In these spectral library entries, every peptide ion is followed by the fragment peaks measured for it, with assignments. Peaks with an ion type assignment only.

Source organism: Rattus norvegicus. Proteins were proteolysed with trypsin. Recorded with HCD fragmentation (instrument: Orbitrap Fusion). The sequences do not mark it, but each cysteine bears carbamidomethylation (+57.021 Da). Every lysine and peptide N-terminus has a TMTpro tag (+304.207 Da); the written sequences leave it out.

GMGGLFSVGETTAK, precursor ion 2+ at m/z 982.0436
120.081	41	immonium F
305.214	432	tag ion
334.241	45	a1
362.236	512	b1
451.320	999	y1
465.281	195	a2
493.276	370	b2
522.357	538	y2
550.298	259	b3
579.324	53	a4
607.319	538	b4
623.404	367	y3
692.408	399	a5
706.441	38	y4-H2O
720.403	763	b5
724.452	410	y4
835.484	38	y5-H2O
839.476	173	a6
853.495	100	y5
867.471	549	b6
892.504	63	y6-H2O
910.516	772	y6
926.508	115	a7
936.491	252	b7-H2O
954.503	522	b7
973.039	63	prec-H2O²⁺
1009.584	194	y7
1025.576	112	a8
1035.561	263	b8-H2O
1053.572	219	b8
1096.616	317	y8
1110.593	130	b9
1211.641	62	a10
1239.635	242	b10
1243.684	156	y9
1340.684	102	b11
1423.720	38	b12-H2O
1441.730	59	b12
1470.810	89	y12
1494.760	41	b13-H2O
1512.768	82	b13
Certainty: 0.99

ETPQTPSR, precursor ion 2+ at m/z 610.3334
158.092	121	y1-NH3
175.119	723	y1
245.124	160	y2-NH3
305.214	150	tag ion
309.156	131	internal-TPQ-H2O
327.166	431	internal-TPQ
342.177	935	y3-NH3
359.204	585	y3
406.262	172	a1
428.214	135	internal-TPQT
434.257	663	b1
443.225	189	y4-NH3
460.251	223	y4
507.309	120	a2
517.294	71	b2-H2O
535.304	995	b2
601.328	298	prec-H2O²⁺
668.336	241	y6-NH3
685.362	669	y6
732.420	105	a4
760.415	412	b4
768.399	79	y7-H2O
786.409	999	y7
833.468	108	a5
843.452	93	b5-H2O
861.463	293	b5
Certainty: 0.99